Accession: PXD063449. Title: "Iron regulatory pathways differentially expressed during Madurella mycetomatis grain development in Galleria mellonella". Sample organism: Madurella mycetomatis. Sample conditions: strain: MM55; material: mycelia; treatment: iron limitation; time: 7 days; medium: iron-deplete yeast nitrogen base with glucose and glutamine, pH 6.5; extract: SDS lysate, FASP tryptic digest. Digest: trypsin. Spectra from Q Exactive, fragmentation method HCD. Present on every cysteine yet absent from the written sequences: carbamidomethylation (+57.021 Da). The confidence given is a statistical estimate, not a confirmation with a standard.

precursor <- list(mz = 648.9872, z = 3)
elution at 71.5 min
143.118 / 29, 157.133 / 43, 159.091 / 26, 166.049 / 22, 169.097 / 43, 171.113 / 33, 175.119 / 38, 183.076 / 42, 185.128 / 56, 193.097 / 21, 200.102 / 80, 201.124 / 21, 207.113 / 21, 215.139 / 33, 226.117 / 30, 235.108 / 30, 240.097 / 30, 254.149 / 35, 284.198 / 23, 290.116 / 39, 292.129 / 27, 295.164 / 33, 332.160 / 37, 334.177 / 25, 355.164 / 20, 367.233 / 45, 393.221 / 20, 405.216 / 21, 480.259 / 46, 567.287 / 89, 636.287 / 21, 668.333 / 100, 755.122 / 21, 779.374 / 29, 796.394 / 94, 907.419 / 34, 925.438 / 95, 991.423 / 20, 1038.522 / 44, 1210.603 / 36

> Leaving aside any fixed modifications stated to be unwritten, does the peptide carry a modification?
Nope.

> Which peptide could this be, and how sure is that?
AQFSMAVTALEQTSSFAR
Match confidence: 99%

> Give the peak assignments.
{"internal AV-28": 143.118, "internal AL-28": 157.133, "internal AV": 171.113, "y1": 175.119, "b2-17": 183.076, "internal AL": 185.128, "b2": 200.102, "internal VT": 201.124, "internal FS-28": 207.113, "internal FS": 235.108, "internal SMA": 290.116, "y3": 393.221, "y4": 480.259, "y5": 567.287, "b6": 636.287, "y6": 668.333, "y7-17": 779.374, "y7": 796.394, "b9": 907.419, "y8": 925.438, "y9": 1038.522, "y11": 1210.603}

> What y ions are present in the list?
y1, y3, y4, y5, y6, y7, y8, y9 and y11.

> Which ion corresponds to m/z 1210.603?
Ion: y11. m/z: 1210.603. Corresponds to the last 11 residues (TALEQTSSFAR), charge 1+.

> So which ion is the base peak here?
Ion y6 is the peak at m/z 668.333: the last 6 residues (TSSFAR), charge 1+.